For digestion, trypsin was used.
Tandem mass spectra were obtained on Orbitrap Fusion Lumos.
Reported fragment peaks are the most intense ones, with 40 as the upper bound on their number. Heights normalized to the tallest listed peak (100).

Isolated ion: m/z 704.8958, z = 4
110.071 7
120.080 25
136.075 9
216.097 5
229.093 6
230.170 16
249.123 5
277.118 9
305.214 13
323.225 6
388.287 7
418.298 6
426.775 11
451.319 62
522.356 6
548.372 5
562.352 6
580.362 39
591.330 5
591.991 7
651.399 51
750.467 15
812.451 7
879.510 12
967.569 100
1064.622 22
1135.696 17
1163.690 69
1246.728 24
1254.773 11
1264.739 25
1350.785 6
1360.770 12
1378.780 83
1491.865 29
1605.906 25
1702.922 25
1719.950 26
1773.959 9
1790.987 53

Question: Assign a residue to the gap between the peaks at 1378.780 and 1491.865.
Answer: That is a gap of 113.085, so it matches leucine or isoleucine (L/I) (residue mass 113.084).

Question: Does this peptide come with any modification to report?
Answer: Yes. The peptide carries the following: a TMTpro tag on the N-terminus, a TMTpro tag on K1 and a TMTpro tag on K17.

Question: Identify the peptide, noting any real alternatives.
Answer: {"(+304.21)-K(+304.21)DDPVTNLNNAFEVAEK(+304.21)": 0.99}

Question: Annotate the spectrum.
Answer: 451.319 = y1 +K(+304.21) | 580.362 = y2 +E | 651.399 = y3 +A | 750.467 = y4 +V | 879.510 = y5 +E | 426.775 = b2^2 +(+304.21)-K(+304.21)D | 967.569 = b3 +D | 1064.622 = b4 +P | 1163.690 = b5 +V | 1264.739 = b6 +T | 1378.780 = b7 +N | 1491.865 = b8 +L | 1605.906 = b9 +N | 1719.950 = b10 +N | 1790.987 = b11 +A | 562.352 = y2-H2O | 1246.728 = b6-H2O | 1360.770 = b7-H2O | 1702.922 = b10-NH3 | 1773.959 = b11-NH3 | 1135.696 = a5 | 1350.785 = a7 | 216.097 = TN internal | 229.093 = NN internal | 249.123 = FE-CO internal | 277.118 = FE internal | 120.080 = immonium F | 305.214 = whole tag

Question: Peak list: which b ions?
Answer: b2, b3, b4, b5, b6, b7, b8, b9, b10 and b11.